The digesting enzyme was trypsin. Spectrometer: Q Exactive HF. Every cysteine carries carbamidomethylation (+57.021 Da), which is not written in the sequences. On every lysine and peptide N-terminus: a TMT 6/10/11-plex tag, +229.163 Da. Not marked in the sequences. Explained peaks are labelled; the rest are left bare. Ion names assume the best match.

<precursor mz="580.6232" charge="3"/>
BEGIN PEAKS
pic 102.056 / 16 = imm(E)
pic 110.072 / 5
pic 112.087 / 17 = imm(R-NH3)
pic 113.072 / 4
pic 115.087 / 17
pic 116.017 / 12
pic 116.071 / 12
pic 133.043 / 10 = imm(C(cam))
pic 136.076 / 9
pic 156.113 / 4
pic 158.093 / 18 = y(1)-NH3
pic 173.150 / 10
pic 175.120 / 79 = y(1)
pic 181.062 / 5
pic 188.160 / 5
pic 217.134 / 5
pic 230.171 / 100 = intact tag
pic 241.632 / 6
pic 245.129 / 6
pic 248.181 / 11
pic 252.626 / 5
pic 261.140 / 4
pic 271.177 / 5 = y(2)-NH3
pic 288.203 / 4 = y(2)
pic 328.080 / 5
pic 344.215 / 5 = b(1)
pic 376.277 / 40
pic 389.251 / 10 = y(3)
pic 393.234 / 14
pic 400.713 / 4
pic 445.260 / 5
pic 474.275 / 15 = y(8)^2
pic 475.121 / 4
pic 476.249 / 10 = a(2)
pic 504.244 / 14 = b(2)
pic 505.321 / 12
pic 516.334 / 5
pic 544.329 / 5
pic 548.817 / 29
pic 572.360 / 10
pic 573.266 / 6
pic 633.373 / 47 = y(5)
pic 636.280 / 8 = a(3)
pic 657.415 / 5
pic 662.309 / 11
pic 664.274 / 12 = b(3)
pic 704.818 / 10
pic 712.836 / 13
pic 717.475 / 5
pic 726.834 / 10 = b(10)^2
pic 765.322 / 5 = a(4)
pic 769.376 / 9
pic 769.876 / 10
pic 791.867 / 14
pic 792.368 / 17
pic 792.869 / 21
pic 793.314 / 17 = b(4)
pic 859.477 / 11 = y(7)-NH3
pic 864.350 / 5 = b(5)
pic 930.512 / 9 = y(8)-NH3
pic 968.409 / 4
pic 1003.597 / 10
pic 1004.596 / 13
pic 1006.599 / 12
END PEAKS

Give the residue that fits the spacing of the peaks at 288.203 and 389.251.
Spacing 101.048 -> threonine (T), residue mass 101.048.

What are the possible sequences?
NCCEASRPFTLR
Est. probability: 99%

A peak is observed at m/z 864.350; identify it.
The annotation at m/z 864.350 is b(5), which stands for the first 5 residues (NCCEA), charge 1+.